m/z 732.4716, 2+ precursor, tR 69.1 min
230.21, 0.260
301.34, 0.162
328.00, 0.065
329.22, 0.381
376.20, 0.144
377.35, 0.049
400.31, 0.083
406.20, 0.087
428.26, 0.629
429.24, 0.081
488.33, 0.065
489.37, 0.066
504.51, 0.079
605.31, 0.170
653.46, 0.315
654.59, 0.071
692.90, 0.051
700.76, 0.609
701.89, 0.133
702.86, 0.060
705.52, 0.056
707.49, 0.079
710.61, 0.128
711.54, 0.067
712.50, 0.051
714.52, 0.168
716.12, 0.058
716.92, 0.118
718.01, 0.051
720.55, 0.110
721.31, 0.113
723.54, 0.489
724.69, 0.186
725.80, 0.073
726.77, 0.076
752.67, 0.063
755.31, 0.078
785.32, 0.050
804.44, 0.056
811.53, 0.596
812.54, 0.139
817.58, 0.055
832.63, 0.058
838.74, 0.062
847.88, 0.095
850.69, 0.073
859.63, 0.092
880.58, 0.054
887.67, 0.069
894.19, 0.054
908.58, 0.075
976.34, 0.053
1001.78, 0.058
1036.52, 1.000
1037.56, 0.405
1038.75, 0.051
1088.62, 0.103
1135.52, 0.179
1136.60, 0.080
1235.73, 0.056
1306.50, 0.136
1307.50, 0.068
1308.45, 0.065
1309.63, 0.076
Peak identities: 376.20 y1 +K[+229.1629]; 504.51 y2 +Q; 714.52 y4 +PL; 811.53 y5 +P; 406.20 y5²⁺; 1036.52 y7 +PQ; 1135.52 y8 +V; 329.22 b1 +[+229.1629]-V; 428.26 b2 +V; 653.46 b4 +PQ; 1088.62 b8; 301.34 a1; 400.31 a2; 723.54 prec-H2O²⁺; 377.35 y1 13C; 429.24 b2 13C; 654.59 b4 13C; 812.54 y5 13C; 1037.56 y7 13C; 1136.60 y8 13C
Ranking: {"[+229.1629]-VVPQPPLQK[+229.1629]": "very strong"}
Modifications: a TMT 6/10/11-plex tag on the N-terminus and a TMT 6/10/11-plex tag on K9
Calculated monoisotopic mass: 1462.9277 Da
Mass error: +0.6 ppm
Bonds covered: 6 of 8
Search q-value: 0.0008
Taxon: Mus musculus
Measured neutral mass: 1462.929 Da

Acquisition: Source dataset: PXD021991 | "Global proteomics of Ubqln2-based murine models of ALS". Species listed for the study: Homo sapiens and Mus musculus. Sample conditions: material: hippocampus; tmt channels: Ubqln2 knockout and wild type littermates mixed; method: TMT10-plex SPS-MS3, Orbitrap Fusion; fraction: 2. The digest was prepared with trypsin. How were the ions fragmented? By CID. Fragment tolerance: 0.5 m/z.